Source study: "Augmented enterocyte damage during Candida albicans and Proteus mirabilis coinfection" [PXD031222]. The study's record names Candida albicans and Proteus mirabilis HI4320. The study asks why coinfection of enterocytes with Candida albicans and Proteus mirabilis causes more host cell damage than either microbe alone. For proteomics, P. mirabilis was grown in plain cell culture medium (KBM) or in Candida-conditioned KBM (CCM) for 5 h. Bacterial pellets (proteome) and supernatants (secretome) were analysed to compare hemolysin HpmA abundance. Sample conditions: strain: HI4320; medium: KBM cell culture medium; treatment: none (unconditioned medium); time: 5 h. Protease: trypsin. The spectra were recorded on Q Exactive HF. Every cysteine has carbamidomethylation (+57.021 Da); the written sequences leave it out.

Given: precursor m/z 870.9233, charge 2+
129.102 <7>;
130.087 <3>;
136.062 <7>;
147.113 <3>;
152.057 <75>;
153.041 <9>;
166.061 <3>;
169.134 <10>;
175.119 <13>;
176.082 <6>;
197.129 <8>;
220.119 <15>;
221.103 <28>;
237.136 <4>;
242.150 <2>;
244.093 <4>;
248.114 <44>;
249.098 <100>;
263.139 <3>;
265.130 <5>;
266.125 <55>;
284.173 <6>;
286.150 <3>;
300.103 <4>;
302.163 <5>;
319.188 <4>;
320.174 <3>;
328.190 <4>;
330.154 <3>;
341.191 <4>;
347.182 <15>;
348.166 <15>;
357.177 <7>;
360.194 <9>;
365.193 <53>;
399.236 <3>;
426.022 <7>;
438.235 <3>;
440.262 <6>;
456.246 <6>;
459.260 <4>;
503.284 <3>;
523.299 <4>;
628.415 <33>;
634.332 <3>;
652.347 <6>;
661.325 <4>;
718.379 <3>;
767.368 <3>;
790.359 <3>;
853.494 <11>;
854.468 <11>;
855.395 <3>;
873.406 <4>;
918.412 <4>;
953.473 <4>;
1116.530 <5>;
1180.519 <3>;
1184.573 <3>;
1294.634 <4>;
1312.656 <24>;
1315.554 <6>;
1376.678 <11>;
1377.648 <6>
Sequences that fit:
1) QHVPVYVSDEM(+15.99)VGHK (prob. 99%)
Modifications: oxidation on M11
Chemical formula: C76H117N21O24S
Share of listed intensity explained: 57%
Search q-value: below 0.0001
Neutral mass: 1739.832 Da
Explained peaks: {"147.113": "y1", "284.173": "y2", "341.191": "y3", "440.262": "y4", "918.412": "y8", "1180.519": "y10", "1376.678": "y12", "266.125": "b2", "365.193": "b3", "129.102": "y1-H2O", "130.087": "y1-NH3", "523.299": "y5-CH4SO", "652.347": "y6-CH4SO", "767.368": "y7-CH4SO", "953.473": "y9-CH4SO", "1116.530": "y10-CH4SO", "1312.656": "y12-CH4SO", "248.114": "b2-H2O", "249.098": "b2-NH3", "347.182": "b3-H2O", "348.166": "b3-NH3", "169.134": "internal VP-CO", "197.129": "internal VP", "237.136": "internal HV", "263.139": "internal VY", "360.194": "internal PVY", "459.260": "internal VPVY"}